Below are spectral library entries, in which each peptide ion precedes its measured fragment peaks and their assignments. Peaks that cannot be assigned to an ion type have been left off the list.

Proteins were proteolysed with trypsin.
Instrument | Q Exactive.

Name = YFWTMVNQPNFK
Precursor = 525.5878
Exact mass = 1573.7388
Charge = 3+
#ProductMz RelativeIntensity ion
101.07 0.13 immonium Q
104.05 0.30 immonium M
120.08 0.76 immonium F
129.10 0.51 y1-H2O
136.08 1.00 immonium Y
147.11 0.24 y1
159.09 0.77 immonium W
212.10 0.33 internal PN
243.11 0.09 internal NQ
270.12 0.11 internal WT-H2O
283.14 0.67 a2
288.13 0.09 internal WT
294.18 0.35 y2
311.14 0.31 b2
334.15 0.08 internal FW
359.17 0.08 internal PNF
391.20 0.22 y3-NH3
408.22 0.13 y3
497.22 0.07 b3
505.27 0.95 y4
580.26 0.14 b4-H2O
598.27 0.10 b4
616.31 0.30 y5-NH3
730.35 0.08 y6-NH3
747.38 0.09 y6
Chance of being right: 99%

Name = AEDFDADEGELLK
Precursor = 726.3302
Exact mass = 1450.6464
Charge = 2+
#ProductMz RelativeIntensity ion
102.06 0.14 immonium E
120.08 0.34 immonium F
129.10 0.18 y1-H2O
130.09 0.11 y1-NH3
147.11 0.14 y1
173.09 1.00 a2
201.09 0.78 b2
235.11 0.33 internal DF-CO
245.08 0.17 internal ED
263.10 0.13 internal DF
316.11 0.73 b3
559.35 0.11 y5
688.39 0.14 y6
803.41 0.35 y7
874.45 0.46 y8
989.48 0.52 y9
1136.55 0.12 y10
1251.58 0.38 y11
Chance of being right: 99%